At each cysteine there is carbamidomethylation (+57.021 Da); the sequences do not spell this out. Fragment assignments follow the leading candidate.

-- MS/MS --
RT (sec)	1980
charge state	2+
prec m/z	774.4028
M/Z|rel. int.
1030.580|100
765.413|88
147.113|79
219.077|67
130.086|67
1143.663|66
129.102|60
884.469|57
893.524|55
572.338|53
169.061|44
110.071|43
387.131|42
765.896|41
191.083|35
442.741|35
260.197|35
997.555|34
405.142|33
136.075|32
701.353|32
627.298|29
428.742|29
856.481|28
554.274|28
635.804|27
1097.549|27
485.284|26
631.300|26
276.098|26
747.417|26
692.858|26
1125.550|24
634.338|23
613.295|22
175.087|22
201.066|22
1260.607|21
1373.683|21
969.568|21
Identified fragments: 147.11: y1, 260.20: y2, 893.52: y7, 1030.58: y8, 1143.66: y9, 572.34: y9 2+, 405.14: b3, 1125.55: b9, 701.35: b11 2+, 129.10: y1-H2O, 130.09: y1-NH3, 747.42: y6-H2O, 169.06: b2-H2O, 387.13: b3-H2O, 554.27: b9-H2O 2+, 635.80: b10-H2O 2+, 1097.55: a9, 765.90: precursor-NH3 2+, 276.10: GW[Dioxidation] internal, 110.07: Imm-H, 136.08: Imm-Y
Call: EGW[Dioxidation]LHKRGEYIK (highly likely)
Backbone bonds with an ion: 6 of 11
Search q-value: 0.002
Observed mass: 1546.791 Da
Residues the ladder does not order: E1-W3, K6-E9

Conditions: This one is from Homo sapiens. HA-AKT1 immunoprecipitated from transfected HEK293T cells, SDS-PAGE band excised, trypsin digested; EASY nLC 1200, C18 50 cm column, 180 min gradient; Orbitrap Fusion Lumos DDA with HCD; MaxQuant search. The sample: strain: HEK293T; material: cells; genotype: HA-AKT1 overexpression; time: 48 h post transfection; extract: HA immunoprecipitation, AKT1 gel band. The protease used was trypsin. Spectra from Orbitrap Fusion Lumos, fragmentation method HCD.